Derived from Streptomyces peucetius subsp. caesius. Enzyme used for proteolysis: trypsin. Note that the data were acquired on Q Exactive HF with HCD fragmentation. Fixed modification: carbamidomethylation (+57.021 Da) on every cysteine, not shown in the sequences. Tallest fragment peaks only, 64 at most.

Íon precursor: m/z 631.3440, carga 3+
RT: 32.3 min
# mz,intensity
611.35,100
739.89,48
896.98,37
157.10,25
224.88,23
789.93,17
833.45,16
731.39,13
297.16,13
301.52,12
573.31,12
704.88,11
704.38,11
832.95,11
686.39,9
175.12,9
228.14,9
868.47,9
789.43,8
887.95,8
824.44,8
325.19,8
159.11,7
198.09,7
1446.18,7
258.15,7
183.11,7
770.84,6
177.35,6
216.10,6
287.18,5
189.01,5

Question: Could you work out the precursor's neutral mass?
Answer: 1891.010 Da, where the mass equals 3 times (m/z − 1.00728).

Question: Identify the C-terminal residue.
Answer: That is arginine (R).

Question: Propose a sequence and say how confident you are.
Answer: VGASVAADHREILGINNR
ID confidence: 0.99

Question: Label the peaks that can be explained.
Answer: y1 (175.12); y5 (573.31); y6 (686.39); y10^2 (611.35); y12^2 (704.38); y13^2 (739.89); y14^2 (789.43); y15^2 (832.95); y16^2 (868.47); y17^2 (896.98); b2 (157.10); b3 (228.14); y13-17^2 (731.39); b4-18 (297.16); internal GAS-18 (198.09); internal GAS (216.10); internal ASV (258.15); y12^2 iso1 (704.88); y15^2 iso1 (833.45)

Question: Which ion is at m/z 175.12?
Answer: m/z: 175.12 | Ion: y1 | Description: the last residue (R), charge 1+

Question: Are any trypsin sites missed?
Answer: The sequence shows 1: after R10.

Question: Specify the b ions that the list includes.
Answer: b2 and b3.